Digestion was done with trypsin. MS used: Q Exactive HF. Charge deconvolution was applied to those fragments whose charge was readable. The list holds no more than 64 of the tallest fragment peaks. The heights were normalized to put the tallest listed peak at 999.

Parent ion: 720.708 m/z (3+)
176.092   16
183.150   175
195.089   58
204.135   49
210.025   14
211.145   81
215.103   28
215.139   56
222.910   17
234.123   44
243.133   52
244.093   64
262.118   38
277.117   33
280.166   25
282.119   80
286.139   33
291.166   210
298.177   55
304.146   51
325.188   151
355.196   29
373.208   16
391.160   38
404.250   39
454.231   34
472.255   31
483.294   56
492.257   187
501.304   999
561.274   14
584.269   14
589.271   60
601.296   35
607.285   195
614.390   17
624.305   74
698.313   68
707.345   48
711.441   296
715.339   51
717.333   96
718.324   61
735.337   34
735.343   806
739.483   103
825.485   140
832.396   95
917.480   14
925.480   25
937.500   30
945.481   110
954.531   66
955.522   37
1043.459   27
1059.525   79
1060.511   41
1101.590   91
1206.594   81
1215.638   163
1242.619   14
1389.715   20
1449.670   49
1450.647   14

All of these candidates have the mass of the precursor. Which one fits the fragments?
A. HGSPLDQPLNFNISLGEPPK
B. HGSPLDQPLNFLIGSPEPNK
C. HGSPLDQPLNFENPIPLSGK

The answer is C.

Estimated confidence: 0.99
Fragment assignments: 204.135: y2+ +GK, 291.166: y3+ +S, 404.250: y4+ +L, 501.304: y5+ +P, 614.390: y6+ +I, 711.441: y7+ +P, 825.485: y8+ +N, 954.531: y9+ +E, 1101.590: y10+ +F, 1215.638: y11+ +N, 195.089: b2+ +HG, 282.119: b3+ +S, 492.257: b5+ +PL, 607.285: b6+ +D, 304.146: b6++, 735.343: b7+ +Q, 832.396: b8+ +P, 945.481: b9+ +L, 1059.525: b10+ +N, 1206.594: b11+ +F, 1449.670: b13+ +EN, 483.294: y5-H2O+, 937.500: y9-NH3+, 589.271: b6-H2O+, 717.333: b7-H2O+, 707.345: a7+, 917.480: a9+, 183.150: internal PL-CO, 211.145: internal PL, 234.123: internal NF-CO, 244.093: internal DQ, 262.118: internal NF, 277.117: internal FE, 280.166: internal SPL-H2O, 298.177: internal SPL, 325.188: internal PLN, 355.196: internal GSPL, 391.160: internal NFE, 454.231: internal PLDQ, 472.255: internal PLNF, 601.296: internal PLNFE, 715.339: internal PLNFEN